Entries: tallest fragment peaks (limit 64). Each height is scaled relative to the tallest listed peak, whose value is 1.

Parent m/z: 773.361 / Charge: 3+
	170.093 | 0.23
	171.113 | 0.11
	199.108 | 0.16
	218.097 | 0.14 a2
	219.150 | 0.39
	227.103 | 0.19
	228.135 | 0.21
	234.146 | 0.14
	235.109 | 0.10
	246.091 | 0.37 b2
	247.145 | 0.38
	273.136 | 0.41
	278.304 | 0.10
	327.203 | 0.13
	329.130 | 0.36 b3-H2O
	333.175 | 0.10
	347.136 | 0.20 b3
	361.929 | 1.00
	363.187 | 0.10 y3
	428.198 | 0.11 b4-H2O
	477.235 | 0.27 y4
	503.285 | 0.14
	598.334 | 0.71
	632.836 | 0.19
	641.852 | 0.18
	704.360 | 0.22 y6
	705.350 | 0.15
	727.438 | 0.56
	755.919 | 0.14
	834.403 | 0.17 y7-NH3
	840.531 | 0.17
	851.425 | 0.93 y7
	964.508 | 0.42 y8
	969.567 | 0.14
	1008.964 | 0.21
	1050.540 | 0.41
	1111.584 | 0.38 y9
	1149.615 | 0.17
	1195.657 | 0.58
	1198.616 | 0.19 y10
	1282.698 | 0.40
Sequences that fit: {"NMTVTQDDNTSFIFNLNSEK": "probable"}
Chemical formula: C98H152N26O37S
Monoisotopic mass: 2317.0532 Da
Matched intensity: 33%
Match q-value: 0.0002
Taxon: Dictyostelium discoideum
Measured neutral mass: 2317.061 Da

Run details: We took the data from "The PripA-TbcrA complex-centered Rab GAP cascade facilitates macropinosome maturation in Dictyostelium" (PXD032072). The sample originates from Dictyostelium discoideum. Digestion of the proteins employed trypsin. Precursors were fragmented using HCD; instrument: Q Exactive.